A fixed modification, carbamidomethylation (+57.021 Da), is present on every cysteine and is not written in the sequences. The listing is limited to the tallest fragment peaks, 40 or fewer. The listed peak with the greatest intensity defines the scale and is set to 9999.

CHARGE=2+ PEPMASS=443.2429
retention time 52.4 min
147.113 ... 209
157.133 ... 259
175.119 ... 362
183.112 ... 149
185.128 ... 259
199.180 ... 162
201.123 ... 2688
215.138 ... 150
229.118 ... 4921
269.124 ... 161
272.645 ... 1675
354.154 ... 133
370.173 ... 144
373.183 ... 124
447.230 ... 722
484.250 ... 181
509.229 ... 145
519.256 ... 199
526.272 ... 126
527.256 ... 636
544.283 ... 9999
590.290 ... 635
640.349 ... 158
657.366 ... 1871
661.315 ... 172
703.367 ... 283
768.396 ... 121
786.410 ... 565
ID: VEIPGNTR
Est. probability: 99%
Also possible: none
Chemical formula: C37H64N12O13; Monoisotopic mass: 884.4716 Da; Explained intensity: 89%; Bond coverage: 5 of 7; Source protein: Cupin type-2 domain-containing protein (B9G79_14160, A0A1Z3NB27); Protein positions: 74-81; Neutral mass: 884.471 Da
Peak annotations: 175.119 is y1 +R; 447.230 is y4 +GNT; 544.283 is y5 +P; 272.645 is y5^2+; 657.366 is y6 +I; 786.410 is y7 +E; 229.118 is b2 +VE; 373.183 is y3-NH3; 526.272 is y5-H2O; 527.256 is y5-NH3; 768.396 is y7-H2O; 201.123 is a2; 269.124 is int. PGN; 370.173 is int. PGNT

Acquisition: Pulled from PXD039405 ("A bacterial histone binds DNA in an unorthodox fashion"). Sample details: organism: Bdellovibrio bacteriovorus; material: cells; extract: whole cell extract; method: Q Exactive, HCD, 120 min gradient. Protease for the digest: trypsin. The method of fragmentation was HCD.